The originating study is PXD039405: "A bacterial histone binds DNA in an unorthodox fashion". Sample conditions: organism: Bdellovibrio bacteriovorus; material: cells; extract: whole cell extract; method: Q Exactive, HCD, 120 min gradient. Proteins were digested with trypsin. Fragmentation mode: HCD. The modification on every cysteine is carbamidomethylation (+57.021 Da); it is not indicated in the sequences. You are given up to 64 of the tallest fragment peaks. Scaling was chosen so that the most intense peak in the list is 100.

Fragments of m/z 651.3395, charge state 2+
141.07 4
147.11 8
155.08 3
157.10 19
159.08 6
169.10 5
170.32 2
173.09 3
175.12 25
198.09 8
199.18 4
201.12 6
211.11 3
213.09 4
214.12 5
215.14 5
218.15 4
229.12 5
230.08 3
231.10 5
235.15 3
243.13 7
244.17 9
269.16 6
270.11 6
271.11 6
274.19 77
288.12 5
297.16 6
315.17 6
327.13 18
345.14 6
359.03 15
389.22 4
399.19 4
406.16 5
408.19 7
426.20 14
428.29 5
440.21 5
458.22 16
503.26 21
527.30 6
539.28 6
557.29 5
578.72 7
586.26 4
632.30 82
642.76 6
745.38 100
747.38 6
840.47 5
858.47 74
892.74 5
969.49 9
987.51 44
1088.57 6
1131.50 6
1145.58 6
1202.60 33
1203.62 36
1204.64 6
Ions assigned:
175.12 y1
274.19 y2
389.22 y3
503.26 y4
632.30 y5
745.38 y6
858.47 y7
987.51 y8
1088.57 y9
1145.58 y10
1202.60 y11
157.10 b2
214.12 b3
315.17 b4
557.29 b6
969.49 y8-H2O
297.16 b4-H2O
426.20 b5-H2O
539.28 b6-H2O
141.07 GT-H2O internal
159.08 GT internal
213.09 TE-H2O internal
215.14 EL-CO internal
230.08 ND internal
231.10 TE internal
243.13 EL internal
270.11 GTE-H2O internal
288.12 GTE internal
345.14 GGTE internal
Likeliest peptide: VGGTELIENDVR (almost certain, 99%)
Chemical formula: C54H92N16O21
Matched intensity: 72%
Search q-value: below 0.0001
Protein: Fis family transcriptional regulator (B9G79_04180, A0A1Z3N5Q4)
Order not shown by the fragments: none